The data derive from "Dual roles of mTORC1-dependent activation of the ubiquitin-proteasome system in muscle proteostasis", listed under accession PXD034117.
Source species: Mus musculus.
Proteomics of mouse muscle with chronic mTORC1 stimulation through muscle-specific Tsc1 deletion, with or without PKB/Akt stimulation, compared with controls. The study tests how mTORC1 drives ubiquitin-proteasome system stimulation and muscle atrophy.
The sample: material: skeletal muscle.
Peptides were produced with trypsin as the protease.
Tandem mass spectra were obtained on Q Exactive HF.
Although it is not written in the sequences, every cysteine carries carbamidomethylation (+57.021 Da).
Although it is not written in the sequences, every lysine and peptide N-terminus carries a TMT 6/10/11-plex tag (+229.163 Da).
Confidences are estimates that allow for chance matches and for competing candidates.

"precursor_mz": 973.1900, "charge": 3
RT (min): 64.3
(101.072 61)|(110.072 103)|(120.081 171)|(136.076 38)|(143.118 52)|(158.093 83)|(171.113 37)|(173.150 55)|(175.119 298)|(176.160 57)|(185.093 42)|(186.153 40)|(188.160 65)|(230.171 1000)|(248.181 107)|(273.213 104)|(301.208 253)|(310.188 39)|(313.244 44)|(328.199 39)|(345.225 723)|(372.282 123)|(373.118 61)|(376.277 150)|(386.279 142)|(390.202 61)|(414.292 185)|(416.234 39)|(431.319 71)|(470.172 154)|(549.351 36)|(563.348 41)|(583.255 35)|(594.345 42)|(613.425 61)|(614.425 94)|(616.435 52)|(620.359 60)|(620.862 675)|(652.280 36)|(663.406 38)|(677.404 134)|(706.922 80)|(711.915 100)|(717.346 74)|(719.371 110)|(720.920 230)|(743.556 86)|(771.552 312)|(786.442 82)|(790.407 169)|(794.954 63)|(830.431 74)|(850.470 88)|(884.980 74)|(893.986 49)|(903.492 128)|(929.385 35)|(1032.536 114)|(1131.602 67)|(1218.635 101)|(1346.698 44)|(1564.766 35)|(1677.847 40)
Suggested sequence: ALKPPCDLSMQSVEIAGTTDGIR (firm, 99%)
Modified residues: only the fixed ones
Theoretical neutral mass: 2916.5455 Da
Explained intensity: 76%
Bond coverage: 16 of 22
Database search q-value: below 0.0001
Observed mass: 2916.548 Da
Order not fixed by the main ion series: P4-C6, G17-D20, G21-I22
Ions assigned:
* 101.072 = immonium Q
* 143.118 = internal GI-CO
* 158.093 = y1-NH3
* 171.113 = internal GI
* 175.119 = y1
* 230.171 = whole tag
* 273.213 = a1
* 301.208 = b1
* 328.199 = y3-NH3
* 345.225 = y3
* 373.118 = internal PCD
* 386.279 = b3²⁺
* 414.292 = b2
* 470.172 = internal PPCD
* 563.348 = b6²⁺
* 583.255 = internal PPCDL
* 620.862 = b7²⁺
* 677.404 = b8²⁺
* 711.915 = b9-H2O²⁺
* 719.371 = y7
* 720.920 = b9²⁺
* 743.556 = a3
* 771.552 = b3
* 786.442 = b10²⁺
* 790.407 = y8
* 830.431 = y16-H2O²⁺
* 850.470 = b11²⁺
* 884.980 = b12-H2O²⁺
* 893.986 = b12²⁺
* 903.492 = y9
* 1032.536 = y10
* 1131.602 = y11
* 1218.635 = y12
* 1346.698 = y13
* 1564.766 = y15
* 1677.847 = y16